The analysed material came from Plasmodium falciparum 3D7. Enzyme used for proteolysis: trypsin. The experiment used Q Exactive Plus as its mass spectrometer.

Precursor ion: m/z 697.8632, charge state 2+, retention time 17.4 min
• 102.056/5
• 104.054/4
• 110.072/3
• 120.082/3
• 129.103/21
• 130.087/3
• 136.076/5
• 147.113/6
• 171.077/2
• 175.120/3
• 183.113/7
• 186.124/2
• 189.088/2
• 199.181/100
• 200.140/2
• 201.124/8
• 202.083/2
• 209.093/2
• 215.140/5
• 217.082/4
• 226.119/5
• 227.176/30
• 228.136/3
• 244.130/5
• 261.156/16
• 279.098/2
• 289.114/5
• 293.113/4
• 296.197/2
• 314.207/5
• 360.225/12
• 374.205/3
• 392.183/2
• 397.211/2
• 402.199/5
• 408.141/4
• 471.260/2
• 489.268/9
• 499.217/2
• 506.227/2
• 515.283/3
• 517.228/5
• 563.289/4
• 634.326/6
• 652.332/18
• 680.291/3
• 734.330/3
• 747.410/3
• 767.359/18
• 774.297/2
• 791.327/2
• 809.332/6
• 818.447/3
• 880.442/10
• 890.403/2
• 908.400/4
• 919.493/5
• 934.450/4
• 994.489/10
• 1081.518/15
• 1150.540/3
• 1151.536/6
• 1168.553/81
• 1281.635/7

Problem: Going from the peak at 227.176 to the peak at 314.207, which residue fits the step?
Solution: The residue matching the gap of 87.031 is serine (S), residue mass 87.032.

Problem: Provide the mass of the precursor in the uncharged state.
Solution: Using (m/z − 1.00728) × 2, the mass is 1393.712 Da.

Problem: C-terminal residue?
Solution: Lysine (K).

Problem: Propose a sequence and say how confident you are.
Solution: IISSNLDYEVNK, confident, 99%

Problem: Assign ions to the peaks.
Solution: 199.181 -> a2 | 1168.553 -> y10 | 227.176 -> b2 | 129.103 -> y1-H2O | 652.332 -> y5 | 767.359 -> y6 | 261.156 -> y2 | 1081.518 -> y9 | 360.225 -> y3 | 880.442 -> y7 | 994.489 -> y8 | 489.268 -> y4 | 201.124 -> int IS | 183.113 -> int IS-H2O | 1281.635 -> y11 | 147.113 -> y1 | 634.326 -> y5-H2O | 102.056 -> imm E | 136.076 -> imm Y | 402.199 -> int ISSN | 314.207 -> b3 | 289.114 -> int SSN | 244.130 -> y2-NH3 | 408.141 -> int DYE | 293.113 -> int YE | 1150.540 -> y10-H2O | 228.136 -> int NL | 515.283 -> b5 | 130.087 -> y1-NH3 | 296.197 -> b3-H2O | 200.140 -> int NL-CO | 202.083 -> int SN | 506.227 -> int NLDY | 471.260 -> y4-H2O | 279.098 -> int DY | 392.183 -> int LDY

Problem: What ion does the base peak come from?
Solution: The peak at m/z 199.181 belongs to a2, i.e. the first 2 residues (II), charge 1+, minus CO.

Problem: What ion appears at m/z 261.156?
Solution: The ion y2 accounts for m/z 261.156: the last 2 residues (NK), charge 1+.

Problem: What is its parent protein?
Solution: Osmiophilic body protein G377 (PF3D7_1250100, Q8I4T3), residues 1282 to 1293.

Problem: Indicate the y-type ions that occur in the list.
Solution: y1, y2, y3, y4, y5, y6, y7, y8, y9, y10 and y11.